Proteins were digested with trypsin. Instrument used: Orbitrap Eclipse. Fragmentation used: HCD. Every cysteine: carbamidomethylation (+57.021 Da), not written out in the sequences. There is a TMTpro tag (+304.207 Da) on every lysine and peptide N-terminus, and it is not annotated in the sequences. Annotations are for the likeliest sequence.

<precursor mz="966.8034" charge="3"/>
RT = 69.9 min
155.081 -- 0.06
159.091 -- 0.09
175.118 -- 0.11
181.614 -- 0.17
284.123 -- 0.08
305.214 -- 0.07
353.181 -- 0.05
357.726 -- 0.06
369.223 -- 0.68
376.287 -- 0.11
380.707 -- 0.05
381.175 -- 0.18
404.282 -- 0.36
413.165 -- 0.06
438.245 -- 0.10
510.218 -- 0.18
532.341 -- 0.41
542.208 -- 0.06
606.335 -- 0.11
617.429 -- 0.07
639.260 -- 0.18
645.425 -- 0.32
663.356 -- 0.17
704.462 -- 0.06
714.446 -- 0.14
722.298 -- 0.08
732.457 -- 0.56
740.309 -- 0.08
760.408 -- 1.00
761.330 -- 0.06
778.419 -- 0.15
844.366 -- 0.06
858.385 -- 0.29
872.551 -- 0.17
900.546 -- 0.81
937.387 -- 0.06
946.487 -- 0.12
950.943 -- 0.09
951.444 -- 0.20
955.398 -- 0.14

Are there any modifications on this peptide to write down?
Yes, phosphorylation on S21.

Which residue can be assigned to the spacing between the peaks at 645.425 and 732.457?
The match is serine (S): gap 87.032, residue mass 87.032.

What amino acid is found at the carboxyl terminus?
R, that is, arginine.

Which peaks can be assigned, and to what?
175.118 = y1 +R, 369.223 = y3 +PP, 761.330 = y7, 858.385 = y8 +P, 404.282 = b1 +V, 532.341 = b2 +Q, 645.425 = b3 +L, 732.457 = b4 +S, 900.546 = b6 +PA, 438.245 = y4-H3PO4, 606.335 = y6-H3PO4, 663.356 = y7-H3PO4, 760.408 = y8-H3PO4, 380.707 = y8-H3PO4^2, 946.487 = y9-H3PO4, 950.943 = y18-H3PO4^2, 714.446 = b4-H2O, 376.287 = a1, 617.429 = a3, 704.462 = a4, 872.551 = a6, 155.081 = int(PG), 284.123 = int(PGE), 353.181 = int(SPAP), 381.175 = int(PPGE), 413.165 = int(PGEE), 510.218 = int(PPGEE), 542.208 = int(PGEEE), 639.260 = int(PPGEEE), 159.091 = imm W, 305.214 = cleaved tag, 951.444 = y18-H3PO4^2+i

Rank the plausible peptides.
VQLSPAPPGEEETSQWPGPAS(+79.97)PPR - 99%

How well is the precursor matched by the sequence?
A theoretical m/z of 966.8047 puts the error at -1.3 ppm.

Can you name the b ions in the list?
b1, b2, b3, b4 and b6.

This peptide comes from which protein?
Activated CDC42 kinase 1 (TNK2, Q07912), residues 754 to 777.

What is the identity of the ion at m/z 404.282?
That peak, m/z 404.282, is b1: the first residue (V), charge 1+.